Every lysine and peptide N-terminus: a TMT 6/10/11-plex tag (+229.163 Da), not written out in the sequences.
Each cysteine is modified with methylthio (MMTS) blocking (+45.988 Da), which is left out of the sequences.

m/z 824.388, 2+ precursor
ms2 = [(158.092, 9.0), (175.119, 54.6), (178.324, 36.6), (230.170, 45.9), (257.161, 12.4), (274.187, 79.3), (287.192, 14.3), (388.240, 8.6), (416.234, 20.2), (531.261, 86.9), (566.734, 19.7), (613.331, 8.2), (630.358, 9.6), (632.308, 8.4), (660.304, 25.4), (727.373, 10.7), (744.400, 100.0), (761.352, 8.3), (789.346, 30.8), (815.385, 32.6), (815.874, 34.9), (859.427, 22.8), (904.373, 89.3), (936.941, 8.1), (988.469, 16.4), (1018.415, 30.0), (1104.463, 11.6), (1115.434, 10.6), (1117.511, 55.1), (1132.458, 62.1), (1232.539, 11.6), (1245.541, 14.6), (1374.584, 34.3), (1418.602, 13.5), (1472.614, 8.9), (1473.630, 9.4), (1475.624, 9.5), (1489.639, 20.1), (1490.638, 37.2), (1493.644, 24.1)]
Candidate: GEDEEDNNLEVR - 99%
Mods: only the fixed ones
Share of listed intensity explained: 84%
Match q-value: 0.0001
Organism: Mus musculus
Measured neutral mass: 1646.761 Da
Residues whose order the peaks leave open: none
Peak labels:
* 158.09 = y1-NH3
* 175.12 = y1
* 230.17 = whole tag
* 257.16 = y2-NH3
* 274.19 = y2
* 287.19 = b1
* 388.24 = a2
* 416.23 = b2
* 531.26 = b3
* 613.33 = y5-NH3
* 630.36 = y5
* 632.31 = a4
* 660.30 = b4
* 727.37 = y6-NH3
* 744.40 = y6
* 761.35 = a5
* 789.35 = b5
* 815.39 = p-H2O²⁺
* 815.87 = p-NH3²⁺
* 859.43 = y7
* 904.37 = b6
* 988.47 = y8
* 1018.42 = b7
* 1104.46 = a8
* 1115.43 = b8-NH3
* 1117.51 = y9
* 1132.46 = b8
* 1232.54 = y10
* 1245.54 = b9
* 1374.58 = b10

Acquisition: Sample from Mus musculus. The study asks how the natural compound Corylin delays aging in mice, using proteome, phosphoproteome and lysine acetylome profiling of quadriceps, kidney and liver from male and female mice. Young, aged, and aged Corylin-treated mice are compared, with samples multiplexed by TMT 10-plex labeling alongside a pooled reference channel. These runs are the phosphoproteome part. Experimental condition: strain: C57BL/6J; material: quadriceps muscle; extract: TiO2 phosphopeptide enrichment (acetyl-lysine flow-through); sex: male; mixed groups: young, aged, aged + Corylin, pooled reference. Enzymatic digestion was performed using trypsin. Mass spectrometer used: Orbitrap Fusion Lumos.